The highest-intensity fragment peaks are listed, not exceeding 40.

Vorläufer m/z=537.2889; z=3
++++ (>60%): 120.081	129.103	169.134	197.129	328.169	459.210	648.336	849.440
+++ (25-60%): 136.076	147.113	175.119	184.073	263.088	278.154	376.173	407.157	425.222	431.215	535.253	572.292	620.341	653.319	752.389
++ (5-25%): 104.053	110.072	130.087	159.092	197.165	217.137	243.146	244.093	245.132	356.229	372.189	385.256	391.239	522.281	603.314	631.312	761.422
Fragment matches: 104.05 -> immonium M, 129.10 -> y1-H2O, 130.09 -> y1-NH3, 136.08 -> immonium Y, 147.11 -> y1, 169.13 -> internal-PV-CO, 197.13 -> internal-PV, 217.14 -> internal-MI-CO, 243.15 -> b2, 244.09 -> internal-NE, 245.13 -> internal-MI, 263.09 -> internal-MM, 278.15 -> y2, 328.17 -> internal-PVM, 372.19 -> b3, 376.17 -> internal-MMI, 391.24 -> y3, 407.16 -> internal-NEY, 425.22 -> y7++, 459.21 -> internal-PVMM, 522.28 -> y4, 535.25 -> b4, 572.29 -> internal-PVMMI, 620.34 -> a5, 631.31 -> b5-NH3, 648.34 -> b5, 653.32 -> y5, 752.39 -> y6, 761.42 -> b6, 849.44 -> y7
Peptide: KNEYLIPVMMIMK [99%]
Intensity explained: 82%; Backbone bonds with an ion: 11 of 12; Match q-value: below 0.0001; Protein's organism: Neurospora crassa; Neutral mass: 1608.845 Da; Residues whose order the peaks leave open: K1-N2

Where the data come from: Species sampled: Neurospora crassa. Conditions of this sample: strain: FGSC 2489; genotype: wild type; medium: Vogel's salts, pre-grown on 2% sucrose; treatment: D-galacturonic acid + L-rhamnose; dose: 1 mM each; time: 2 minute. Digested with trypsin. For these measurements the instrument was Q Exactive.